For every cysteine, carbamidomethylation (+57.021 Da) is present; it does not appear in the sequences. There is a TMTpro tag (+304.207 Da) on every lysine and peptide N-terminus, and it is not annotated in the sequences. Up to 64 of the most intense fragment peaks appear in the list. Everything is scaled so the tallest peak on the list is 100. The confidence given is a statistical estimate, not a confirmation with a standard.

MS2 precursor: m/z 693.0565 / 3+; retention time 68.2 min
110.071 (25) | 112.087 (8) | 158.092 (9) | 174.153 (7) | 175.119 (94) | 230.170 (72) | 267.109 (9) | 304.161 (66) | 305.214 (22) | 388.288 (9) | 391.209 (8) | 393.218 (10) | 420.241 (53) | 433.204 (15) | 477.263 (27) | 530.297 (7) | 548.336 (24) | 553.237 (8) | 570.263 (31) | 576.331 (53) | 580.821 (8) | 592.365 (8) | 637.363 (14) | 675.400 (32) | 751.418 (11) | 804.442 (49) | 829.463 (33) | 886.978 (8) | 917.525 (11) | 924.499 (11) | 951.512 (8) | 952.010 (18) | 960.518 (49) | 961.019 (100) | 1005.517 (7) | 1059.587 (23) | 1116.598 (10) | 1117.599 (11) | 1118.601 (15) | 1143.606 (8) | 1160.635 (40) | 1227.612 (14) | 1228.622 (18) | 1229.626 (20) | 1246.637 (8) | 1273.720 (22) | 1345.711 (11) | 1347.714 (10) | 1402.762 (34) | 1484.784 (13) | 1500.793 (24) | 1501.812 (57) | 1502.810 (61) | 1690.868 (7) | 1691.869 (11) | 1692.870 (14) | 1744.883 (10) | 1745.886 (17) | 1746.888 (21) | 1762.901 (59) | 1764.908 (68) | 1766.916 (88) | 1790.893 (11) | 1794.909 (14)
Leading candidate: DGVVEITGKHEER, almost certain
Formula: C77[13C]14H151N21[15N]4O29 | Precursor error: +0.8 ppm | Bonds covered: 11 of 12 | Taxon: Homo sapiens | Measured neutral mass: 2076.148 Da
Explained peaks: y1 175.119, y2 304.161, b3 576.331, b1 420.241, b5 804.442, y7 1160.635, y9 1402.762, y12^2+ 829.463, b4 675.400, y4 570.263, b2 477.263, Imm-H 110.071, a3 548.336, y6 1059.587, tag ion 305.214, y8 1273.720, y3 433.204, y8^2+ 637.363, b6 917.525, y10^2+ 751.418, int HE 267.109, y1-NH3 158.092, y4-NH3 553.237, Imm-R-NH3 112.087, y7^2+ 580.821, y7-NH3 1143.606, y6^2+ 530.297

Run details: The origin of the sample is Homo sapiens. Proteolytic enzyme: trypsin. Run on Orbitrap Exploris 480, fragmented with HCD.